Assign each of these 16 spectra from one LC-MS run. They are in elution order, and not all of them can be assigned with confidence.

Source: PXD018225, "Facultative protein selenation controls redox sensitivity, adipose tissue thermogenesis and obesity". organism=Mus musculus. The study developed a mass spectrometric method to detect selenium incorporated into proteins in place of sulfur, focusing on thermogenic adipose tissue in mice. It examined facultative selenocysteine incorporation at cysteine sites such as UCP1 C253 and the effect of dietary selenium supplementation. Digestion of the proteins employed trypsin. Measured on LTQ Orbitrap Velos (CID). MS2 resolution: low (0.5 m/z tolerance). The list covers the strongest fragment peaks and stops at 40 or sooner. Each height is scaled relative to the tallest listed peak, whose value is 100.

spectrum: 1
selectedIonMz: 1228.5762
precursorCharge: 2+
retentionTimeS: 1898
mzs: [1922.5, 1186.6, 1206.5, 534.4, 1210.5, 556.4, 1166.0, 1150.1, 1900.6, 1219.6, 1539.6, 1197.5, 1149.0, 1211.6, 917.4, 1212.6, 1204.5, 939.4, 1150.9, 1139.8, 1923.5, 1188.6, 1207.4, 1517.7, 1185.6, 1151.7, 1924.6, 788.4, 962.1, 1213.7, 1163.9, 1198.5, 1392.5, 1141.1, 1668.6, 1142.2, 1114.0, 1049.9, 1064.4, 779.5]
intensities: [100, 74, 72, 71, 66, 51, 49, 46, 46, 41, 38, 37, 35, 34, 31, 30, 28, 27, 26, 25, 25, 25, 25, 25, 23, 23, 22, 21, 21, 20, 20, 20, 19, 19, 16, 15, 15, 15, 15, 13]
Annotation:
ion	m/z
y3+ +TGK(tmt)	534.4
y10+	1204.5
y12+ +ST	1392.5
y13+ +F	1539.6
y14+ +E	1668.6
b5+	788.4
b6+ +E	917.4
b7+ +F	1064.4
b16+	1922.5
prec-H2O++	1219.6
b16+ isotope	1923.5
Potential peptides:
- (tmt)-SC(nem)SGVEFSTSGSSNTDTGK(tmt) + a sodium ion in place of a proton (+21.982 Da) (site open) - 0.40
- anything else - 0.60

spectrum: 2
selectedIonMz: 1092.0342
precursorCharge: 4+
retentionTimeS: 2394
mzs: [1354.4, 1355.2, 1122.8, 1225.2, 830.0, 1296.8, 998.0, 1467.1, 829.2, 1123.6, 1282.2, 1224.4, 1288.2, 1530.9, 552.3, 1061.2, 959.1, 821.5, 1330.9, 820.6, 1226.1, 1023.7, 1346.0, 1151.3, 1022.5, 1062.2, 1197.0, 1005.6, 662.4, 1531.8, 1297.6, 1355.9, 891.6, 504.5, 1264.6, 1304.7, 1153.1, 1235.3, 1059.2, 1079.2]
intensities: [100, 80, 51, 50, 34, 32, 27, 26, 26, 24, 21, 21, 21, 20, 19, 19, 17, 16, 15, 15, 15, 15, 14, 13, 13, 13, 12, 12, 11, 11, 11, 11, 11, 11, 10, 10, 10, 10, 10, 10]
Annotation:
ion	m/z
y2+ +QK(tmt)	504.5
y4+ +SA	662.4
y6+ +ND	891.6
y7+ +N	1005.6
y9+ +C(nem)A	1304.7
y15++	959.1
y17++ +GF	1061.2
b6++	552.3
b15++	1022.5
b17++ +AE	1122.8
b18++ +G	1151.3
b21++ +FGS	1296.8
b22++ +D	1354.4
b24++ +PQ	1467.1
b25++ +Q	1530.9
Potential peptides:
- (tmt)-TSLSQK(tmt)PLNNNSEGDAEGFGSDPQQC(nem)ANNDSAQK(tmt) with an M+1 precursor - 0.85
- anything else - 0.15
Bonds covered: 13 of 33 | Order not shown by the fragments: T1-K6, P7-D15, A16-E17, G20-S21, P23-Q24, C26-A27, N29-D30, S31-A32, Q33-K34

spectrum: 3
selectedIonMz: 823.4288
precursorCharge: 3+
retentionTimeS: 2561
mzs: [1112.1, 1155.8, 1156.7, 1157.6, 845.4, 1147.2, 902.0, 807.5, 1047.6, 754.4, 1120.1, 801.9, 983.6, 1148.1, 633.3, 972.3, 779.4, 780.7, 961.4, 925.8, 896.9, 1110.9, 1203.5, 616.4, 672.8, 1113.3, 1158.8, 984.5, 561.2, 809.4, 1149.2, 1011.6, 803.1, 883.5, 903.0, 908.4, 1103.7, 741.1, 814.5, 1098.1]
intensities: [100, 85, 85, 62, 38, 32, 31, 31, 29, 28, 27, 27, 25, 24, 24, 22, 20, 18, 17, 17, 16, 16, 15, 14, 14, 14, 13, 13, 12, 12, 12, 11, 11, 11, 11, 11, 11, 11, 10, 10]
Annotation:
ion	m/z
y6+	779.4
y7+ +E	908.4
y8++ +K(tmt)	633.3
y10++ +LE	754.4
y12++ +EE	883.5
b6+	961.4
b8+ +LE	1203.5
b10++ +K(tmt)E	845.4
b11++ +L	902.0
b12++ +Y	983.6
b13++ +Q	1047.6
b14++ +E	1112.1
Potential peptides:
- (tmt)-SENE(me)EELEK(tmt)ELYQEAR - 0.45
- (tmt)-SE(me)NEEELEK(tmt)ELYQEAR - 0.30
- (tmt)-SENEE(me)ELEK(tmt)ELYQEAR - 0.05
- anything else - 0.20

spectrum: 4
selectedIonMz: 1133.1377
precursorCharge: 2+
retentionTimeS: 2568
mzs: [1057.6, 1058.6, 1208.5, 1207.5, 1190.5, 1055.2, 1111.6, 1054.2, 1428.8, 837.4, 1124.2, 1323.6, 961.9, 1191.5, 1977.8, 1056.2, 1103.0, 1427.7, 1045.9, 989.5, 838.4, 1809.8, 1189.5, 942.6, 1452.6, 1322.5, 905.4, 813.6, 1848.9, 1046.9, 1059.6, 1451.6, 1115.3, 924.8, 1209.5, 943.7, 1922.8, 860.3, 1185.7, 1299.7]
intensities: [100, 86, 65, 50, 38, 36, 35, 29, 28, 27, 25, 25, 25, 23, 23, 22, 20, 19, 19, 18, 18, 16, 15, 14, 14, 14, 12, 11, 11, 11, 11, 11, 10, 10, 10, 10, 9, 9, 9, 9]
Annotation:
ion	m/z
y6+	837.4
y9+ +QLE	1207.5
y10+ +D	1322.5
y11+ +E	1451.6
y12++ +K(tmt)	905.4
b3+ +(tmt)-LIK(tmt)	813.6
b4+ +E	942.6
b5+ +D	1057.6
b6+ +Q	1185.7
b8+ +LE	1427.7
y9-H2O+	1189.5
y9-NH3+	1190.5
y6+ isotope	838.4
b4+ isotope	943.7
y9-NH3+ isotope	1191.5
Potential peptides:
- (tmt)-LIK(tmt)EDQLEYQEELR with an M+1 precursor - 0.80
- (tmt)-LIK(tmt)EDQLEYQ(deam)EELR - 0.10
- (tmt)-LIK(tmt)EDQ(deam)LEYQEELR - 0.05

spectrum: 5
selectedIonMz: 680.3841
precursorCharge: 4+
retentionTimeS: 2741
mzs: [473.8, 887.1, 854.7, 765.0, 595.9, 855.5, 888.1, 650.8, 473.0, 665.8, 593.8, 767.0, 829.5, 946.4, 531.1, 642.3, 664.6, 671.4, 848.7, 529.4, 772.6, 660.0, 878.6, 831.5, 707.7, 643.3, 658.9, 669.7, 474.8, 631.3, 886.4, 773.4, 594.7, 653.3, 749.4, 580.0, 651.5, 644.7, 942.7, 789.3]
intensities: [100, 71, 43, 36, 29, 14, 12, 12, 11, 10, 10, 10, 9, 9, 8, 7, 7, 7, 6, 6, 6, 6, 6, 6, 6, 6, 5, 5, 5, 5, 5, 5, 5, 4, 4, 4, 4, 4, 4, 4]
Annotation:
ion	m/z
y6+	946.4
y8++ +ED	595.9
y9++ +D	653.3
y11++ +NI	767.0
y12++ +E	831.5
b5++	473.0
b7++ +IE	593.8
b8++ +N	650.8
b10++ +ID	765.0
b11++ +E	829.5
b12++ +D	887.1
y10+++ or y6++	473.8
Potential peptides:
- (tmt)-K(tmt)AGTQIENIDEDFRD(-h2o)GLK(tmt) - 0.85
- anything else - 0.15
Mass error: +4.3 ppm | Bonds covered: 8 of 17 | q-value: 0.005 | Order not shown by the fragments: K1-Q5, F13-K18

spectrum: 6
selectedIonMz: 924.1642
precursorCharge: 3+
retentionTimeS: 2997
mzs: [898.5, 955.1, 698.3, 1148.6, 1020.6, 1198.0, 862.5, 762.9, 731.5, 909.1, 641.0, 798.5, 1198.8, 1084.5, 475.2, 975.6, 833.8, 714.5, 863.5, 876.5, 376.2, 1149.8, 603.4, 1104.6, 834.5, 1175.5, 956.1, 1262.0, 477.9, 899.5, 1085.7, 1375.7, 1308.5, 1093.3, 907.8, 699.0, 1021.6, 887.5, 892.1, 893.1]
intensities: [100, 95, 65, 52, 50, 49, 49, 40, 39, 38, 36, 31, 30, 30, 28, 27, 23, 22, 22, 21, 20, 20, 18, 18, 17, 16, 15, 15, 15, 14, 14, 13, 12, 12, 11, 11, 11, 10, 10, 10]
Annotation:
ion	m/z
y1+ +K(tmt)	376.2
y2+ +V	475.2
y3+ +Q	603.4
y4+ +Q	731.5
y5+ +M	862.5
y6+ +L	975.6
y7+ +E	1104.6
y10+ +EAA	1375.7
b9++	641.0
b10++ +D	698.3
b11++ +E	762.9
b12++ +A	798.5
b13++ +A	833.8
b14++ +E	898.5
b15++ +L	955.1
b16++ +M	1020.6
b17++ +Q	1084.5
b18++ +Q	1148.6
b19++ +V	1198.0
y4-NH3+	714.5
y5+ isotope	863.5
Potential peptides:
- (tmt)-K(tmt)N(-nh3)PGVGNGDDEAAELMQQVK(tmt) - 0.70
- anything else - 0.30

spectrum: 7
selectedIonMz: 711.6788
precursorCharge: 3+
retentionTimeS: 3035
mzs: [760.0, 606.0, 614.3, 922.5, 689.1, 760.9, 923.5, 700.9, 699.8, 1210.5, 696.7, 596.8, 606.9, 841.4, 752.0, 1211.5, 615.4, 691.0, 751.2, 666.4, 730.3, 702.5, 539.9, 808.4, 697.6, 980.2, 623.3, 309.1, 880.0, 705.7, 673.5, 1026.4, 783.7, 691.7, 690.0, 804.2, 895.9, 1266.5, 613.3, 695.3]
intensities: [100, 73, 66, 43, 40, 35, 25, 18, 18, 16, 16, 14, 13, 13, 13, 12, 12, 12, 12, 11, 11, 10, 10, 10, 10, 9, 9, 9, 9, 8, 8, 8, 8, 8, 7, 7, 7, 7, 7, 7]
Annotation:
ion	m/z
y4+	613.3
y5+ +C(nem)	841.4
y7+ +GQ	1026.4
y9+ +PS	1210.5
y9++	606.0
y12++ +PPN	760.0
b4+	614.3
b6+ +PP	808.4
b7+ +N	922.5
y9-H2O++	596.8
y11-H2O++	702.5
prec-H2O+++	705.7
b4+ isotope	615.4
b7+ isotope	923.5
y9+ isotope	1211.5
Potential peptides:
- (tmt)-ATPDPPNPSGQC(nem)PIC(nem)R with an M+1 precursor - 0.85
- anything else - 0.15
Bonds covered: 6 of 15 | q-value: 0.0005 | Order not shown by the fragments: A1-D4, P8-S9, G10-Q11, P13-R16

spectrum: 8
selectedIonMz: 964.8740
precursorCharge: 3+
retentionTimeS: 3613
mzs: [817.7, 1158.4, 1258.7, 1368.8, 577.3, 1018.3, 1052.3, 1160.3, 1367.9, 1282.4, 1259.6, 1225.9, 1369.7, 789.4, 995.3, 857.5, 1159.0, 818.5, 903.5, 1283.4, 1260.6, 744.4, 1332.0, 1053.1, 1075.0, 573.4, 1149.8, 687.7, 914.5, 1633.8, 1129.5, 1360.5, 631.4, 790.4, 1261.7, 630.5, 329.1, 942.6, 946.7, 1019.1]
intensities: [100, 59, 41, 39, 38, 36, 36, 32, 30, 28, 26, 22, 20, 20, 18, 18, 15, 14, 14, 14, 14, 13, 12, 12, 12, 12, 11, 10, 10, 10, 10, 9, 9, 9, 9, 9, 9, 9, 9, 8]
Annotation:
ion	m/z
y3+ +SNK(tmt)	577.3
y5+ +PD	789.4
y6+ +N	903.5
y8++ +IK(tmt)	687.7
y10+ +PY	1633.8
y10++	817.7
y15++	1018.3
y16++ +I	1075.0
y18++ +GN	1160.3
y19++ +M	1225.9
y20++ +L	1282.4
b1+ +(tmt)-V	329.1
b3+ +LM	573.4
b5+ +GN	744.4
b6+ +I	857.5
b7+ +G	914.5
b10+ +SGA	1129.5
b15++	995.3
b16++ +N	1052.3
b18++ +PD	1158.4
y13+++ or y7++	631.4
b11+ or b20++	1258.7
y5+ isotope	790.4
Potential peptides:
- (tmt)-VLMGNIGSGAEPYIK(tmt)NPDSNK(tmt) with an M+1 precursor - 0.99
Bonds covered: 12 of 20 | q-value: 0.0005 | Order not shown by the fragments: G4-N5, S8-A10, P12-Y13, I14-K15, P17-D18, S19-K21

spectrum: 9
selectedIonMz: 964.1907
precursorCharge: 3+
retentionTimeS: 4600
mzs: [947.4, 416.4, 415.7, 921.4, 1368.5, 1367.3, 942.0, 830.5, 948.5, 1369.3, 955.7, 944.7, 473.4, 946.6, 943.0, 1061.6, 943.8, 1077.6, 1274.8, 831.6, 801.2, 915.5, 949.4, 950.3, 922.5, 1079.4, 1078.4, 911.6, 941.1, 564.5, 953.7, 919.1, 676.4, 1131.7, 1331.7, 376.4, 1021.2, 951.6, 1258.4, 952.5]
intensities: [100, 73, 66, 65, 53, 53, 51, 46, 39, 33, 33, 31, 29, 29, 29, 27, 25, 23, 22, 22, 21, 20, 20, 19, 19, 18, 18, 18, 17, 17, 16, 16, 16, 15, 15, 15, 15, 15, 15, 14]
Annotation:
ion	m/z
y1+ +K(tmt)	376.4
y3+ +PK(tmt)	830.5
y3++	415.7
y4++ +D	473.4
y6+ +AD	1131.7
b5+	801.2
b7+ +LY	1077.6
b13++	915.5
b16++ +DDP	1079.4
y3+ isotope	831.6
b7+ isotope	1078.4
Potential peptides:
- (tmt)-LTNENLYFEELYADDPK(tmt)K(tmt) with an M+1 precursor - 0.35
- (tmt)-LTN(deam)ENLYFEELYADDPK(tmt)K(tmt) - 0.05
- (tmt)-LTNEN(deam)LYFEELYADDPK(tmt)K(tmt) - 0.05
- anything else - 0.55

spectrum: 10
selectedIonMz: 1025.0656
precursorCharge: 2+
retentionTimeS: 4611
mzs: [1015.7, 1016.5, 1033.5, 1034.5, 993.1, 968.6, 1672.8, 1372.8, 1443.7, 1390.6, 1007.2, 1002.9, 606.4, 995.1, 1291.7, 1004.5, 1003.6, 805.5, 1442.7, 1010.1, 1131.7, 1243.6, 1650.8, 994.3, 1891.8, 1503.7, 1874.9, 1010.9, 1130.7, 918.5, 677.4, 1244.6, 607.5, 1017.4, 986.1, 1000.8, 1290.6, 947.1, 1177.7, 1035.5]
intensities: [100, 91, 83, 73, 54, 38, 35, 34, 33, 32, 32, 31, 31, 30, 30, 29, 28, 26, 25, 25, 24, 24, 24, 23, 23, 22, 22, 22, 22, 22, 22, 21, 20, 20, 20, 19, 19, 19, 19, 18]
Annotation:
ion	m/z
y10+	1130.7
y11+ +L	1243.6
y13+ +AQ	1442.7
b3+ +(tmt)-FTQ	606.4
b4+ +A	677.4
b5+ +Q	805.5
b6+ +L	918.5
b7+ +D	1033.5
b9+ +SG	1177.7
b10+ +L	1290.6
b11-NH3+	1372.8
y11+ isotope	1244.6
Potential peptides:
- (tmt)-FTQAQLDSGLVLFSHR with an M+1 precursor - 0.90
Bonds covered: 7 of 15 | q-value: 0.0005 | Order not shown by the fragments: F1-Q3, S8-G9, V11-R16

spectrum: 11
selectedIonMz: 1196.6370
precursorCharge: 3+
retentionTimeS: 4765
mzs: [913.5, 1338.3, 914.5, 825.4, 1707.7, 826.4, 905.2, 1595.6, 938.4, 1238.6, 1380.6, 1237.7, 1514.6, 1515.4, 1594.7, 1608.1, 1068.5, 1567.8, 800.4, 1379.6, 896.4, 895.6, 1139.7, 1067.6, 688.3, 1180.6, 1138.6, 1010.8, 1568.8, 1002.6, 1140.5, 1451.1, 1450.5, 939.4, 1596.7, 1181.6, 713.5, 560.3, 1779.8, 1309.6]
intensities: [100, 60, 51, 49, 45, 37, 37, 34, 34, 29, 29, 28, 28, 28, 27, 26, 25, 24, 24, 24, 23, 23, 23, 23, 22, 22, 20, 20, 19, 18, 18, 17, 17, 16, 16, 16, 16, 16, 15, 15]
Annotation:
ion	m/z
y5+	560.3
y6+ +Q	688.3
y7+ +H	825.4
y8+ +I	938.4
y9+ +E	1067.6
y10+ +L	1180.6
y12+ +AQ	1379.6
y14+ +SQ	1594.7
y15+ +L	1707.7
y18++ +QLA	1010.8
y19++ +D	1068.5
b5+	713.5
b6+ +S	800.4
b7+ +L	913.5
b9+ +PQ	1138.6
b10+ +V	1237.7
b13+ +NTD	1567.8
b15++ +QL	905.2
b25++	1450.5
b26++ +Q	1514.6
b7+ isotope	914.5
y8+ isotope	939.4
y10+ isotope	1181.6
b13+ isotope	1568.8
Potential peptides:
- (tmt)-GQQGLSLPQVNTDQLALSQAQLEIHQGEAQR with an M+1 precursor - 0.40
- (tmt)-GQQGLSLPQVNTDQLALSQAQ(deam)LEIHQGEAQR - 0.20
- (tmt)-GQQGLSLPQVNTDQLALSQ(deam)AQLEIHQGEAQR - 0.15
- anything else - 0.25

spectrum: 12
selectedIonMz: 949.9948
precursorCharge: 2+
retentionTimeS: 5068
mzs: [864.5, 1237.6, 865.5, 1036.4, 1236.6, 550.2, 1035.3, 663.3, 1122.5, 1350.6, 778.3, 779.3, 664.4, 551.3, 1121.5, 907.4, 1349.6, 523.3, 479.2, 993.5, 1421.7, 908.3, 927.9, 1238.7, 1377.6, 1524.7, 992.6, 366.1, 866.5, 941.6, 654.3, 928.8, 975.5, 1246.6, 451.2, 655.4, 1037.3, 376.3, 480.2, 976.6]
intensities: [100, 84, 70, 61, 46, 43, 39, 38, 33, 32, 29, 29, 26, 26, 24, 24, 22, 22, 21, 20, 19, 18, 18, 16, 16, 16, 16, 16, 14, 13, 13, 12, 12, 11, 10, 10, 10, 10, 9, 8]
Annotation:
ion	m/z
y1+ +K(tmt)	376.3
y2+ +F	523.3
y3+ +M	654.3
y5+ +PL	864.5
y6+ +Q	992.6
y7+ +E	1121.5
y8+ +D	1236.6
y9+ +I	1349.6
b2+ +C(nem)H	366.1
b3+ +L	479.2
b4+ +A	550.2
b5+ +I	663.3
b6+ +D	778.3
b7+ +E	907.4
b8+ +Q	1035.3
y6-NH3+	975.5
a3+	451.2
b3+ isotope	480.2
y5+ isotope	865.5
y6-NH3+ isotope	976.6
Potential peptides:
- C(nem)HLAIDEQPLMFK(tmt) - 0.99
Mass error: +6.2 ppm | Bonds covered: 10 of 12 | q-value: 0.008 | Order not shown by the fragments: C1-H2, P9-L10

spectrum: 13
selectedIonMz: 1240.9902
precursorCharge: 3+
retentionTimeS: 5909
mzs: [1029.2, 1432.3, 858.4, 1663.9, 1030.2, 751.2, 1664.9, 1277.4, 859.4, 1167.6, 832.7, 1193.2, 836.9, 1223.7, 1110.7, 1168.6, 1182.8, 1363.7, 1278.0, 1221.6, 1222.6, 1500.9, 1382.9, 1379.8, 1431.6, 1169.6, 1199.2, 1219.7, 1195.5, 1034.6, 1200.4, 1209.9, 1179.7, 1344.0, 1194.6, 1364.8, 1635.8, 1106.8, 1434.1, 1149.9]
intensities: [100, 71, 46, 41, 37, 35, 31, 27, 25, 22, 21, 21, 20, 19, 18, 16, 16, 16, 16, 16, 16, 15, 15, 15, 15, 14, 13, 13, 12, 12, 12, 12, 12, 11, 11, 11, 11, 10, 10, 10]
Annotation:
ion	m/z
y10+	1034.6
y19++	1029.2
y20++ +Y	1110.7
y23++ +PVH	1277.4
y26++ +VPI	1431.6
b5+	858.4
b8+ +VPI	1167.6
b10+ +PV	1363.7
b11+ +H	1500.9
b11++	751.2
b12+ +Y	1663.9
b12++	832.7
b19++	1194.6
b21++ +LW	1344.0
b30+++	1182.8
y22-H2O++	1219.7
b5+ isotope	859.4
b8+ isotope	1168.6
b10+ isotope	1364.8
b12+ isotope	1664.9
Potential peptides:
- (tmt)-ERVEDVPIPVHYPPESQQGLWGGEGLILGYR with an M+1 precursor - 0.55
- anything else - 0.45

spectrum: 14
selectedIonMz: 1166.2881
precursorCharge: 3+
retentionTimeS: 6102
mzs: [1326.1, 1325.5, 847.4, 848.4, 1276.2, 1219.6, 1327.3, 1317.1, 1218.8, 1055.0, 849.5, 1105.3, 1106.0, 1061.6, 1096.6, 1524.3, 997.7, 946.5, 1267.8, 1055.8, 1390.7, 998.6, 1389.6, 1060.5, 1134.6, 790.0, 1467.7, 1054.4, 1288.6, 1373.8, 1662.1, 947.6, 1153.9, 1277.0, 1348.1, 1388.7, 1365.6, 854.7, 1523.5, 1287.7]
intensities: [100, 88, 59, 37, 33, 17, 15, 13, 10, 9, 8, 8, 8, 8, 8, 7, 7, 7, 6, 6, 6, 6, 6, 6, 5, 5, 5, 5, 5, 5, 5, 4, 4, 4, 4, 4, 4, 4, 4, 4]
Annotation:
ion	m/z
y7+	847.4
y8+ +V	946.5
y9+ +N	1060.5
y11+ +NL	1287.7
y12+ +T	1388.7
b10+	1365.6
b12++ +NV	790.0
b13++ +E	854.7
b17++	1055.0
b18++ +T	1105.3
b20++ +NL	1218.8
b22++ +NV	1325.5
b23++ +P	1373.8
b26++ +GEL	1523.5
b22-NH3++	1317.1
y7+ isotope	848.4
y8+ isotope	947.6
Potential peptides:
- (tmt)-IM(ox)PHTEAQIVNVETGELTNLNVPGELYIR with an M+1 precursor - 0.50
- (tmt)-IM(ox)PHTEAQIVNVETGELTNLN(deam)VPGELYIR - 0.15
- (tmt)-IM(ox)PHTEAQIVN(deam)VETGELTNLNVPGELYIR - 0.10
- anything else - 0.25

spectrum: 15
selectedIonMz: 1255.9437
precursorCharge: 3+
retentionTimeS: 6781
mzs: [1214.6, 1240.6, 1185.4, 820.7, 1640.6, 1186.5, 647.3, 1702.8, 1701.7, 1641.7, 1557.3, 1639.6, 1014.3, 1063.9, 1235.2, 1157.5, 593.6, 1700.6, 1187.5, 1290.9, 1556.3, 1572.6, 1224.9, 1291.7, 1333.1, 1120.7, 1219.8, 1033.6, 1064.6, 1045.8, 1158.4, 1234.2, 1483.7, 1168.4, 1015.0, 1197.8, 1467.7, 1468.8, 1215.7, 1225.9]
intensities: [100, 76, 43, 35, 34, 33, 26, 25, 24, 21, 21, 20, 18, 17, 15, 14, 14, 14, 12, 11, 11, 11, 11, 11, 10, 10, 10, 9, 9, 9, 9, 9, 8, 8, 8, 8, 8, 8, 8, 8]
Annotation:
ion	m/z
y11++	593.6
y15+	1640.6
y15++	820.7
y20++	1033.6
y23++ +AEE	1197.8
b14+	1700.6
b18++	1014.3
b19++ +V	1063.9
b22++ +PDE	1234.2
b23++ +I	1290.9
y11-H2O+	1168.4
y15+ isotope	1641.7
Potential peptides:
- (tmt)-LGLGIDEDEVTAEEPSAAVPDEIPPLEGDEDASR(cit) - 0.15
- (tmt)-LGLGIDEDEVTAEEPSAAVPDEIPPLEGDEDASR with an M+1 precursor - 0.10
- anything else - 0.75

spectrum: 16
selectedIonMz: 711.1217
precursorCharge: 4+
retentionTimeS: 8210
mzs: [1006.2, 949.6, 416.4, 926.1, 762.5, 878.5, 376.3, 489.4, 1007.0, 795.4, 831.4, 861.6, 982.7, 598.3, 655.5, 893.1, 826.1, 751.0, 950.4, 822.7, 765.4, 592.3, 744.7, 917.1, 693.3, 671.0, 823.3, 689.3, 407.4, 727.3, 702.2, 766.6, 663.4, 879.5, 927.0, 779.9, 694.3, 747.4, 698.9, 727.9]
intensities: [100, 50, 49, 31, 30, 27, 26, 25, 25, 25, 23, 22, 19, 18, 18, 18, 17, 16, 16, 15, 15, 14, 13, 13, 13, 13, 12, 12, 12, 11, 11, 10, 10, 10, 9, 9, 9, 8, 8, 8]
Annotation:
ion	m/z
y1+ +K(tmt)	376.3
y3+ +SE	592.3
y4+ +A	663.4
y6+ +PA	831.4
y6++	416.4
y12++	826.1
y13++ +A	861.6
y14++ +E	926.1
y15++ +L	982.7
b5+	765.4
b6+ +I	878.5
b13++	893.1
b14++ +L	949.6
b15++ +I	1006.2
b5-H2O+	747.4
b6+ isotope	879.5
Potential peptides:
- (tmt)-VYEGSILEADC(nem)DILIPAASEK(tmt), carrying a sodium ion in place of a proton (+21.982 Da) at an undetermined site - 0.40
- anything else - 0.60